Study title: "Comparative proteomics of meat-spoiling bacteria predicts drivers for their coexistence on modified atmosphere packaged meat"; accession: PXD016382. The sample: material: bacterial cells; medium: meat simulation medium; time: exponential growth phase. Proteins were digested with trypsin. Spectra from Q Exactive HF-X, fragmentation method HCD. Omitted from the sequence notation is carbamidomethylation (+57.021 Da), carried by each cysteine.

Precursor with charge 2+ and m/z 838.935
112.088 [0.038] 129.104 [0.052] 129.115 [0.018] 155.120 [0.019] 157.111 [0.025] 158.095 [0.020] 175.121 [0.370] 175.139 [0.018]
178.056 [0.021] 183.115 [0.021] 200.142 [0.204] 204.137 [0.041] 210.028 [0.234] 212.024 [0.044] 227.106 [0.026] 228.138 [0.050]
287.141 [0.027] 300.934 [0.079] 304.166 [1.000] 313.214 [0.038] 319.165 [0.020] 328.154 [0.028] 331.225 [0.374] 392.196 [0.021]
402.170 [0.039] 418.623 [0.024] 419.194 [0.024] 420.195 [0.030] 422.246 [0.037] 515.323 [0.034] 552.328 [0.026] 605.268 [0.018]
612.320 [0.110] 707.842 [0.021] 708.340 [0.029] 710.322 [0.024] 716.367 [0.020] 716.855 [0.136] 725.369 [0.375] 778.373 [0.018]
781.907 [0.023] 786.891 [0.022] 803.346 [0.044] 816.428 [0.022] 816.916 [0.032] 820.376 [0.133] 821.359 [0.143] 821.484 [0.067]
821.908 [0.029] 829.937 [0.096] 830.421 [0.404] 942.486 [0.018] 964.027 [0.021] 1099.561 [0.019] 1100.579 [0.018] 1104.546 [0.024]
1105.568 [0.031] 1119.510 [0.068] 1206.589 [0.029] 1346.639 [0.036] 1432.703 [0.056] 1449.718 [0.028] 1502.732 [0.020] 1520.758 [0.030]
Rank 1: NLPETYNAQSLDRR, probable, 90%
Chemical formula: C70H113N23O25
Calculated mass: 1675.8278 Da
Bonds covered: 5 of 13
Organism: Brochothrix thermosphacta
Stretches of unproven order: P3-E4, T5-D12
Peak identities: 112.088 -> R-NH3 immonium; 129.115 -> R immonium; 157.111 -> y1-H2O; 158.095 -> y1-NH3; 175.121 -> y1; 200.142 -> a2; 227.106 -> internal-PE; 228.138 -> b2; 287.141 -> internal-AQS; 313.214 -> y2-H2O; 328.154 -> internal-PET; 331.225 -> y2; 605.268 -> internal-PETYN; 612.320 -> y10^2+; 716.367 -> y12-H2O^2+; 716.855 -> y12-NH3^2+; 725.369 -> y12^2+; 781.907 -> y13^2+; 829.937 -> prec-H2O^2+; 830.421 -> prec-NH3^2+; 942.486 -> y8-NH3; 1105.568 -> y9-NH3; 1206.589 -> y10-NH3; 1346.639 -> b12; 1432.703 -> y12-NH3; 1449.718 -> y12; 1502.732 -> b13